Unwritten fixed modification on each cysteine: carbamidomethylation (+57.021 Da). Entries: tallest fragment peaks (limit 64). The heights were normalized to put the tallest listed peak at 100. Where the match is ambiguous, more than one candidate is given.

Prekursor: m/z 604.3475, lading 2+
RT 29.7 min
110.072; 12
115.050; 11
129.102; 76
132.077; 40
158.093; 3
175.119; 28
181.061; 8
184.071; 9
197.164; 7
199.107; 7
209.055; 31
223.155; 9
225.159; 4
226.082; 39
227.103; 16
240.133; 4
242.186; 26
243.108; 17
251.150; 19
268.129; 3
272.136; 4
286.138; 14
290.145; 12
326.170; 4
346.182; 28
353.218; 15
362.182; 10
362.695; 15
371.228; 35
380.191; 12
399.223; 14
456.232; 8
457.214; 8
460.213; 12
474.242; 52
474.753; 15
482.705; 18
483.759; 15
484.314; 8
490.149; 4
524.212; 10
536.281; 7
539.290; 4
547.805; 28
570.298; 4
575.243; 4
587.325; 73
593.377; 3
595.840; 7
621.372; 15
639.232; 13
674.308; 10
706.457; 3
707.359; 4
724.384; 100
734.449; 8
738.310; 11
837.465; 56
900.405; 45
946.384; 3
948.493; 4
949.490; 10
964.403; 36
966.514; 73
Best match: LKELHIQGNR [very high]
Calculated monoisotopic mass: 1206.6833 Da; Error: -2.4 ppm; Share of listed intensity explained: 60%; Backbone bonds with an ion: 8 of 9; Protein: Ras suppressor protein 1 (RSU1, Q15404); Residues: 182-191; Protein's organism: Homo sapiens
Fragment ions: {"110.072": "immonium H", "158.093": "y1-NH3", "175.119": "y1", "223.155": "internal-LH-CO", "225.159": "b2-NH3", "242.186": "b2", "251.150": "internal-LH", "272.136": "y2-NH3", "346.182": "y3", "353.218": "b3-H2O", "362.182": "internal-ELH-H2O", "362.695": "y6++", "371.228": "b3", "380.191": "internal-ELH", "456.232": "y4-H2O", "457.214": "y4-NH3", "474.242": "y4", "474.753": "y8-H2O++", "483.759": "y8++", "484.314": "b4", "539.290": "y9-NH3++", "547.805": "y9++", "570.298": "y5-NH3", "587.325": "y5", "593.377": "a5", "595.840": "precursor-NH3++", "621.372": "b5", "706.457": "a6", "707.359": "y6-NH3", "724.384": "y6", "734.449": "b6", "837.465": "y7", "948.493": "y8-H2O", "949.490": "y8-NH3", "966.514": "y8"}

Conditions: Organism: Homo sapiens. The peptide ions were fragmented by HCD.